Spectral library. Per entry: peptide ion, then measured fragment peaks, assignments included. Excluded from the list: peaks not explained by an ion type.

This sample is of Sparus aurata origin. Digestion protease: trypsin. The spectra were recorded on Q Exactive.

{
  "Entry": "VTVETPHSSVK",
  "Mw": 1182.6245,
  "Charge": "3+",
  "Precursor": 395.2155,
  "mz": [173.1273, 201.1220, 110.0709, 654.3516, 884.4409, 84.0809, 129.1015, 229.1168, 147.1118, 84.0444, 755.3999, 327.6800, 183.1118, 102.0548, 130.0856, 557.2994, 420.2432, 433.7191, 866.4305, 213.0853, 235.1174, 330.1632, 378.2029, 231.0961, 225.0967, 203.1009, 211.1068, 279.1540, 636.3422, 508.2486, 322.1493],
  "relInt": [999, 457, 348, 307, 250, 199, 187, 176, 153, 149, 148, 124, 109, 103, 100, 98, 93, 83, 79, 67, 64, 62, 62, 52, 45, 44, 36, 34, 33, 32, 32],
  "annotation": ["a2", "b2", "Imm-H", "y6", "y8", "Imm-K-17", "y1-18", "int. VE", "y1", "Imm-E-18", "y7", "y6(2+)", "b2-18", "Imm-E", "y1-17", "y5", "y4", "y8-18(2+)", "y8-18", "int. ET-18", "int. PH", "int. TVE", "y7(2+)", "int. ET", "int. HS", "int. ET-28", "int. VE-18", "y5(2+)", "y6-18", "int. PHSSV", "int. PHS"]
}
Reliability: almost certain

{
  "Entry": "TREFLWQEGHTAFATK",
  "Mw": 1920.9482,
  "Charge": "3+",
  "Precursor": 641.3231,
  "mz": [159.0907, 647.3466, 147.1119, 233.1633, 833.4257, 961.4701, 832.4241, 248.1588, 728.8474, 638.3470, 1147.5449, 173.0910, 684.3237, 693.3289, 619.3531, 719.8411, 534.2629, 261.1580, 1090.5258, 802.3818, 635.3156, 837.8998, 537.3004, 805.4296, 319.1955, 416.7163],
  "relInt": [999, 939, 878, 687, 664, 386, 378, 330, 312, 311, 292, 286, 281, 260, 250, 246, 243, 233, 227, 213, 197, 169, 160, 141, 131, 124],
  "annotation": ["Imm-W", "b5", "y1", "int. FL-28", "b6", "precursor(2+)", "y8", "y2", "b12(2+)", "y6", "b9", "int. TA", "b11-18(2+)", "b11(2+)", "a5", "b12-18(2+)", "b4", "int. FL", "b8", "b13(2+)", "precursor-18(3+)", "b14(2+)", "y5", "a6", "y3", "y8(2+)"]
}
Reliability: almost certain

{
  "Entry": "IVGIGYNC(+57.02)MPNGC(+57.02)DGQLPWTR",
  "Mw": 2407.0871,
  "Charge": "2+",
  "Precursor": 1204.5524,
  "mz": [1400.6307, 559.2955, 857.4576, 270.1797, 672.3781, 1531.6678, 1805.7418, 1691.6995, 2025.8281, 1189.5367, 175.1180, 213.1585, 185.1637, 1383.6074, 276.1649, 972.4822, 275.0794, 542.2697, 1303.5723, 1382.6224, 495.1633, 1968.7999, 462.2414, 327.1999, 335.1322, 700.8162, 544.1782, 391.1954, 1132.5084, 575.3531, 406.1202, 1008.4597, 228.1329, 603.3489, 2195.9160, 440.2848, 221.0908, 860.3974, 717.3903, 2008.7993, 438.1420, 1788.7150, 278.1118, 412.2896, 990.4501, 448.2171],
  "relInt": [999, 795, 299, 205, 178, 154, 152, 134, 134, 105, 98, 95, 94, 84, 74, 58, 50, 47, 44, 44, 42, 42, 40, 39, 38, 34, 34, 34, 32, 30, 30, 29, 26, 25, 24, 23, 22, 21, 21, 20, 19, 19, 19, 19, 18, 18],
  "annotation": ["y12", "y4", "y7", "b3", "y5", "y13", "y15", "y14", "y17", "y10", "y1", "b2", "a2", "y12-17", "y2", "y8", "int. NC(+57.02)", "y4-17", "y11", "y12-18", "int. GYNC(+57.02)", "y16", "y3", "int. VGIG", "int. GYN", "y12(2+)", "int. PNGC(+57.02)D", "int. GIGY", "y9", "a6", "int. NC(+57.02)M", "b9", "int. GIG", "b6", "y19", "b5", "int. GY", "b8-17", "b7", "y17-17", "int. YNC(+57.02)", "y15-17", "int. YN", "a5", "b9-18", "int. IGYN"]
}
Reliability: almost certain

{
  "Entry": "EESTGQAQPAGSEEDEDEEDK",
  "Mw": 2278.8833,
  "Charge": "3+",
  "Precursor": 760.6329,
  "mz": [1281.4541, 1449.5405, 1008.3600, 1352.4912, 241.0808, 879.3189, 632.2496, 262.1385, 231.0970, 259.0915, 725.2742, 703.2886, 373.1697, 520.2272, 226.1171],
  "relInt": [999, 911, 722, 665, 640, 627, 516, 449, 435, 364, 318, 304, 286, 274, 225],
  "annotation": ["y11", "y13", "y8", "y12", "b2-18", "y7", "b6", "y2", "a2", "b2", "y13(2+)", "b7", "y3-18", "y4", "int. PAG"]
}
Reliability: almost certain